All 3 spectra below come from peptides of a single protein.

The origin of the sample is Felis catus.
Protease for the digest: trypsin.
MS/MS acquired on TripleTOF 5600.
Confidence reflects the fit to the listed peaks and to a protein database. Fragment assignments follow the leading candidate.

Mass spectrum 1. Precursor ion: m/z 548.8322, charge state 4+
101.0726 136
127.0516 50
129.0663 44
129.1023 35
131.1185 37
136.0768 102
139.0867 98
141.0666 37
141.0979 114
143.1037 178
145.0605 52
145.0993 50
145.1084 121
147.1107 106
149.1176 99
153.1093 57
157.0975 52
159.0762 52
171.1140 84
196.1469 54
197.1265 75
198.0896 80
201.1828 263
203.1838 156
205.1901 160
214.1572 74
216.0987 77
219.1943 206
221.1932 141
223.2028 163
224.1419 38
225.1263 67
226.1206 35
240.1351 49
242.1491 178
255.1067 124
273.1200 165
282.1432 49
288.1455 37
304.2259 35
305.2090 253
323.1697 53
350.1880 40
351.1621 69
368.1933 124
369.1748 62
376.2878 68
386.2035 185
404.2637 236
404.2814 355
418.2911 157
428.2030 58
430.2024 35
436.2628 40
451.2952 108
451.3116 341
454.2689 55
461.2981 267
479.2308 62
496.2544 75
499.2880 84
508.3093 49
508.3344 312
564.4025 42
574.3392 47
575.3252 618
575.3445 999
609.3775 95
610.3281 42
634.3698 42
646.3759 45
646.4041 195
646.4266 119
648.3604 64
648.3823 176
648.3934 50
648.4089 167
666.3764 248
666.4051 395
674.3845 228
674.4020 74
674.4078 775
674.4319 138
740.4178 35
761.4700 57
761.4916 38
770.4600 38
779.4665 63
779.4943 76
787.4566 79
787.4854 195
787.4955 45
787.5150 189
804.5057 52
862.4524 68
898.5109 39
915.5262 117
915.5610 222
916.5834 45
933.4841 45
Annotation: 451.3116 y1 +K(itraq8); 508.3344 y2 +G; 609.3775 y3 +T; 666.4051 y4 +G; 779.4943 y5 +I; 404.2814 b1 +(itraq8)-V; 461.2981 b2 +G; 575.3445 b3 +N; 674.4078 b4 +V; 787.4955 b5 +L; 915.5610 b6 +Q; 648.3934 y4-H2O; 761.4916 y5-H2O; 574.3392 y9-NH3++; 770.4600 b5-NH3; 898.5109 b6-NH3; 376.2878 a1; 216.0987 internal GTG; 255.1067 internal GSQ-H2O; 273.1200 internal GSQ; 386.2035 internal QLGS; 305.2090 tag ion
Proposed sequence: (itraq8)-VGNVLQLGSQLIGTGK(itraq8)
Certainty: 99%

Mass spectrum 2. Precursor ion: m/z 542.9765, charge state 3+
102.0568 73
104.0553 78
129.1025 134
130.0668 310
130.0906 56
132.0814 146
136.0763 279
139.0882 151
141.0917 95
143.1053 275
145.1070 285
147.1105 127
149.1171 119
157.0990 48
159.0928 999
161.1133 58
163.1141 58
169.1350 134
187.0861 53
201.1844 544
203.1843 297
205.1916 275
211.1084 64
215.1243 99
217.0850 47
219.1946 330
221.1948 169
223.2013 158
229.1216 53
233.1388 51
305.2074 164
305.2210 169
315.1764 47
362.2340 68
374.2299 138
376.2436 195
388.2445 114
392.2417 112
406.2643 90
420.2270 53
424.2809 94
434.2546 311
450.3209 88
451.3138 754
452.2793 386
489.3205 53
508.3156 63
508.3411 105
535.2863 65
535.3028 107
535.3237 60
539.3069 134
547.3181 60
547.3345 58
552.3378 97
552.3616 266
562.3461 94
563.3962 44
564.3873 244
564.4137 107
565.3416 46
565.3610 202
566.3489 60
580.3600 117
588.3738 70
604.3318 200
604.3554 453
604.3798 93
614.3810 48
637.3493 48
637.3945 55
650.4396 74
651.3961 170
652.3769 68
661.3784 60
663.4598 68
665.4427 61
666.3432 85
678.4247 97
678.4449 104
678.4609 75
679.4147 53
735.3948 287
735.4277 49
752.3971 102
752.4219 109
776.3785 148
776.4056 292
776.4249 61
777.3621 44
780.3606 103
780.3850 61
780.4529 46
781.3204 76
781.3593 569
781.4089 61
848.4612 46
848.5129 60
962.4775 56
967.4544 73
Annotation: 451.3138 y1 +K(itraq8); 552.3616 y2 +T; 665.4427 y3 +L; 434.2546 b1 +(itraq8)-E; 547.3345 b2 +L; 661.3784 b3 +N; 776.4056 b4 +D; 962.4775 b5 +W; 406.2643 a1; 159.0928 Imm-W; 305.2074 tag ion
Proposed sequence: (itraq8)-ELNDWLTK(itraq8)
Certainty: 99%

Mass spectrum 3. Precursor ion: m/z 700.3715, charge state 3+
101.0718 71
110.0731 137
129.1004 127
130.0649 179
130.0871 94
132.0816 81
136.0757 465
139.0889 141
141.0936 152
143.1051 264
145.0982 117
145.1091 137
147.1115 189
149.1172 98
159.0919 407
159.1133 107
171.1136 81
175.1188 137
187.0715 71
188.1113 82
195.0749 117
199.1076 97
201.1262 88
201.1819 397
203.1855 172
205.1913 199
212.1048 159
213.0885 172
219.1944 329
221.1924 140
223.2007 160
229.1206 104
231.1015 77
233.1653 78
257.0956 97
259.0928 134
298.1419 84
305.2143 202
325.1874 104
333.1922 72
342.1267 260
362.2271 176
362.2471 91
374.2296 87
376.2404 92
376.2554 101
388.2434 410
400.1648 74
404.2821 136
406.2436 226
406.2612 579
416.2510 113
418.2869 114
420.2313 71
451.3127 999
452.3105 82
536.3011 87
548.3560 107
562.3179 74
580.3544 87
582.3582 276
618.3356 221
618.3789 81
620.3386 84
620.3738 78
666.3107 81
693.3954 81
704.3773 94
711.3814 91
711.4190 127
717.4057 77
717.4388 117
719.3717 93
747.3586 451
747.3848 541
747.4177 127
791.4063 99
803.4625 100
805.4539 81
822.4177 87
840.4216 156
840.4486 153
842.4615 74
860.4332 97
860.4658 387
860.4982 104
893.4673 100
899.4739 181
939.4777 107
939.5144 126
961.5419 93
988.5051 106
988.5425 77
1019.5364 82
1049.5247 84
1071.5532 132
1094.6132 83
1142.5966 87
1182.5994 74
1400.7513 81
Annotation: 451.3127 y1 +K(itraq8); 582.3582 y2 +M; 840.4486 y4 +EE; 939.5144 y5 +V; 620.3386 y8++ +QTA; 406.2612 b1 +(itraq8)-T; 618.3356 b3 +PD; 747.3848 b4 +E; 860.4658 b5 +L; 988.5425 b6 +Q; 693.3954 y3-H2O; 822.4177 y4-H2O; 842.4615 b5-H2O; 1071.5532 b7-H2O; 1142.5966 b8-H2O; 101.0718 Imm-Q; 305.2143 tag ion
Proposed sequence: (itraq8)-TPDELQTAVEEMK(itraq8)
Certainty: 99%

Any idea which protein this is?
Dystrophin (DMD, A0ABI7Z5W7).